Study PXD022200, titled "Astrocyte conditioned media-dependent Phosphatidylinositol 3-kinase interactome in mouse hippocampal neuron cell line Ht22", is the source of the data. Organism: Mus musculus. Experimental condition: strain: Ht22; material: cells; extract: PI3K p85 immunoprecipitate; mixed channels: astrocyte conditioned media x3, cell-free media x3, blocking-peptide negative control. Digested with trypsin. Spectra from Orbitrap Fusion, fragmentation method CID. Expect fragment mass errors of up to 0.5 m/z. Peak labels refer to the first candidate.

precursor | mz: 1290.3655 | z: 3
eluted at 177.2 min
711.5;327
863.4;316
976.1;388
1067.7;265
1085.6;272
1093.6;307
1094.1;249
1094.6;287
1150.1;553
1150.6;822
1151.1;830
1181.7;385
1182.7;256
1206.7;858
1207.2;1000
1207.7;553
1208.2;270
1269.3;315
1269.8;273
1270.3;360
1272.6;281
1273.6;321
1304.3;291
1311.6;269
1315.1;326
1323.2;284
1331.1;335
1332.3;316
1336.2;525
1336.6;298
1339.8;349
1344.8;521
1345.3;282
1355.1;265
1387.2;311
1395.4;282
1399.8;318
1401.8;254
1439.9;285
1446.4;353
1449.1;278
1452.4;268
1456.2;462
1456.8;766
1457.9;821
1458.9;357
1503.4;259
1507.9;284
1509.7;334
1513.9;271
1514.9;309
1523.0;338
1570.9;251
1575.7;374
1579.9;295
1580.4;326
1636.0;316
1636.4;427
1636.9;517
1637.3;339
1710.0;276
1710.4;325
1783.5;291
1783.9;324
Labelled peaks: 711.5 is y3, 1067.7 is y6, 1181.7 is y7, 1457.9 is y9, 1570.9 is y10, 1399.8 is b8, 1513.9 is b9, 863.4 is b11++, 1093.6 is b15++, 1150.1 is b16++, 1206.7 is b17++, 1344.8 is b19++, 1401.8 is b20++, 1579.9 is b23++, 1636.4 is b24++, 1710.0 is b25++, 1439.9 is y9-H2O, 1182.7 is y7 13C
Peptide call: [iTRAQ8plex]-RPLWLNWENPDIMSELLFQ[Deamidated]NNEIIFK[iTRAQ8plex]
ID confidence: leaning, 75%
Competing matches: [iTRAQ8plex]-RPLWLNWENPDIMSELLFQN[Deamidated]NEIIFK[iTRAQ8plex] (doubtful, 5%)
Positional isomers that this scan does not fully resolve.
Protein: Phosphatidylinositol 4,5-bisphosphate 3-kinase catalytic subunit alpha isoform (Pik3ca, P42337) | Location: 777-802 | Measured neutral mass: 3868.075 Da